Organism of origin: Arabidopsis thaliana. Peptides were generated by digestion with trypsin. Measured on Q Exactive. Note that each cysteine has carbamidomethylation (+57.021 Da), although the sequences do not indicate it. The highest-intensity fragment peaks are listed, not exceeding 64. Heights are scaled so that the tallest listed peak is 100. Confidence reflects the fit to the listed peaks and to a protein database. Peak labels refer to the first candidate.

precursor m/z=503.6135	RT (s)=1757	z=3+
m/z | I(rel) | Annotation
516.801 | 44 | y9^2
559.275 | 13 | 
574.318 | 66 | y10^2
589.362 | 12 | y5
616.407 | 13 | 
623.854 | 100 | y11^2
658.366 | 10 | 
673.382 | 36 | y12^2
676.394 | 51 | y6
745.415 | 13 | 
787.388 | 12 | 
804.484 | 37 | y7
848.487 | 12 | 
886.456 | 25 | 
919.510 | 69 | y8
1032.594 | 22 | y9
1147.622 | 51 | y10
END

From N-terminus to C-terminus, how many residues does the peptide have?
It has 13 residues.

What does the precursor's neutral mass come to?
1507.819 Da, which is the difference m/z − 1.00728 multiplied by 3.

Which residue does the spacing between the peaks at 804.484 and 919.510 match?
A residue mass of 115.027, that of aspartate (D), matches the observed gap of 115.026.

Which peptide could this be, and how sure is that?
YVVDIDKSIDITK (0.99)

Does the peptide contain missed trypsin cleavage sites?
Yes, 1; the enzyme did not cut after K7.

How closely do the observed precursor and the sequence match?
Since the calculated m/z is 503.6117, the error works out to +3.5 ppm.